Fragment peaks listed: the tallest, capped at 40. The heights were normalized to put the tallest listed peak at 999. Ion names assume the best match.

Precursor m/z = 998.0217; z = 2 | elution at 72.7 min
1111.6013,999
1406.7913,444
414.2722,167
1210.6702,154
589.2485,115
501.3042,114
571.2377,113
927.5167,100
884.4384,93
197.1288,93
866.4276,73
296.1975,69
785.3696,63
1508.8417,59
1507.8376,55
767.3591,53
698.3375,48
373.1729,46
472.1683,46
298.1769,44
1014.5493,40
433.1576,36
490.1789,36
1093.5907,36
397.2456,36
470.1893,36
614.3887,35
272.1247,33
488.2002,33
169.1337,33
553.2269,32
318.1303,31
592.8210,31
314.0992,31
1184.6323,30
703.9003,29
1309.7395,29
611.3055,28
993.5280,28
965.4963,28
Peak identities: 1111.6013 = y11 | 1406.7913 = y14 | 414.2722 = y4 | 1210.6702 = y12 | 589.2485 = b6 | 501.3042 = y5 | 571.2377 = b6-H2O | 927.5167 = y9 | 884.4384 = b9 | 197.1288 = PV internal | 866.4276 = b9-H2O | 296.1975 = PVV internal | 785.3696 = b8 | 1508.8417 = y15 iso1 | 1507.8376 = y15 | 767.3591 = b8-H2O | 298.1769 = TPV internal | 1014.5493 = y10 | 433.1576 = DSET internal | 1093.5907 = y11-H2O | 397.2456 = y4-NH3 | 470.1893 = b5-H2O | 614.3887 = y6 | 272.1247 = b3 | 488.2002 = b5 | 169.1337 = PV-CO internal | 318.1303 = SET internal | 703.9003 = y14²⁺ | 1309.7395 = y13 | 611.3055 = PSPSEI internal
Assignment: GVDSETPVVPSPSEISPGLK (confidence 99%)
Calculated mass: 1994.0208 Da | Share of listed intensity explained: 90% | Backbone bonds with an ion: 11 of 19 | Precursor neutral mass: 1994.029 Da

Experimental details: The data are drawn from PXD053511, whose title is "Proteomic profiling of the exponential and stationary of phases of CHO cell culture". Taxonomy: Cricetulus griseus. The sample: strain: CHO-K1GS (non-antibody producing); material: cell pellet; medium: CD FortiCHO with 4 mM L-glutamine; treatment: cycloheximide before harvest; dose: 100 µg/ml for 5 min; time: 96 h (exponential phase). Proteins were cut into peptides with trypsin. The instrument in this experiment was Orbitrap Eclipse; ions were fragmented by HCD.